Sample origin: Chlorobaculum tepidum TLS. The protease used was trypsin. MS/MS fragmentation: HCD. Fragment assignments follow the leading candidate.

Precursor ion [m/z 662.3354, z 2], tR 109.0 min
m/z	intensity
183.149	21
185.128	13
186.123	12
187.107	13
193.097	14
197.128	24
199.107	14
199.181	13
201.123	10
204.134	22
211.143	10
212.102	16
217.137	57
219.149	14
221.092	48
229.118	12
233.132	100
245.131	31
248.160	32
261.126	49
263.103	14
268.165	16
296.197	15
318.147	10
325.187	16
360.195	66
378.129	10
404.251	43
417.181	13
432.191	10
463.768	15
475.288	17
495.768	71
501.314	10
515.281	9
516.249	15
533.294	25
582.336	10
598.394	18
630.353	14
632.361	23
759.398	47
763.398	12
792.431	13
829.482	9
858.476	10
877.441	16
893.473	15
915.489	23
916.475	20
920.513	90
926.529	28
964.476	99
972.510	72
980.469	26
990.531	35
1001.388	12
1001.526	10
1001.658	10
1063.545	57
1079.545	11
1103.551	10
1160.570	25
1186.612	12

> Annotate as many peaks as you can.
b2-CH4SO = 197.128 | a2 = 233.132 | y2 = 248.160 | b2 = 261.126 | b3-CH4SO = 296.197 | b3 = 360.195 | y4 = 404.251 | int(MVEG) = 417.181 | int(VSNM) = 432.191 | y5-H2O = 515.281 | y5 = 533.294 | y6 = 632.361 | y7 = 763.398 | y8 = 877.441 | y9 = 964.476 | y10 = 1063.545

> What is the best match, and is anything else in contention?
M(ox)LVSNMVEGVTK, very strong
Further peaks fit a co-eluting peptide: YGMGGVEELVNR, 2+, precursor 662.32. Ions: b2 = 221.092 | y4 = 501.314 | y5 = 630.353 | y6 = 759.398 | y8 = 915.489 | y9 = 972.510 | y10 = 1103.551 | y11 = 1160.570